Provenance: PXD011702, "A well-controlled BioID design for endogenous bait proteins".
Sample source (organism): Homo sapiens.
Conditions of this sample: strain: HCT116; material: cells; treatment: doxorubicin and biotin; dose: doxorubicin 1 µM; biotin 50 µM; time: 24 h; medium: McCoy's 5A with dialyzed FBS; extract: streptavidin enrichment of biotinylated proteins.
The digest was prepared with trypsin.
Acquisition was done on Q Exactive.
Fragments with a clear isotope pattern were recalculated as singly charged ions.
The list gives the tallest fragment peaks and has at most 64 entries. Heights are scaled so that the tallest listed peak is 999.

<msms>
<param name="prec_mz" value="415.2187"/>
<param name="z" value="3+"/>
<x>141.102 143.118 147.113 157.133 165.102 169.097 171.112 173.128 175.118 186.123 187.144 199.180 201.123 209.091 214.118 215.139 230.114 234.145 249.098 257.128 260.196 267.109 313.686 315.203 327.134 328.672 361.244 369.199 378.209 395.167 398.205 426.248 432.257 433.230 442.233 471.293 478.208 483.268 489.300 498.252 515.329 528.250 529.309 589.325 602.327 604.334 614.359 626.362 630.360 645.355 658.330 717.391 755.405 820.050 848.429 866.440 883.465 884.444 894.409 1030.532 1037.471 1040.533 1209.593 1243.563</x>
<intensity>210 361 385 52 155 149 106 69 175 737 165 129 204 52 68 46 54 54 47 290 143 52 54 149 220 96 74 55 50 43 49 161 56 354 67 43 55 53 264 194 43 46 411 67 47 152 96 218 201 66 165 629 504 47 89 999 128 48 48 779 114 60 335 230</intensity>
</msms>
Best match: NVFQEHQTLK - 99%
Modifications: none; Error: -1.1 ppm; Share of listed intensity explained: 47%; Protein: Src substrate cortactin (CTTN, Q14247); Residues: 61-70; Taxon: Homo sapiens; Neutral mass: 1242.634 Da; Cleavage: one end was not made by the enzyme
Interpreted peaks:
866.44,y7-NH3+
1030.53,y8+
186.12,a2+
755.41,y6+
147.11,y1+
433.23,y7-H2O++
489.30,y4+
626.36,y5+
187.14,internal TL-CO
260.20,y2+
883.47,y7+
361.24,y3+
214.12,b2+
442.23,y7++
369.20,y6-H2O++
313.69,y5++
230.11,internal QT
267.11,internal EH
378.21,y6++
249.10,internal EH-H2O
215.14,internal TL
395.17,internal QEH
471.29,y4-H2O+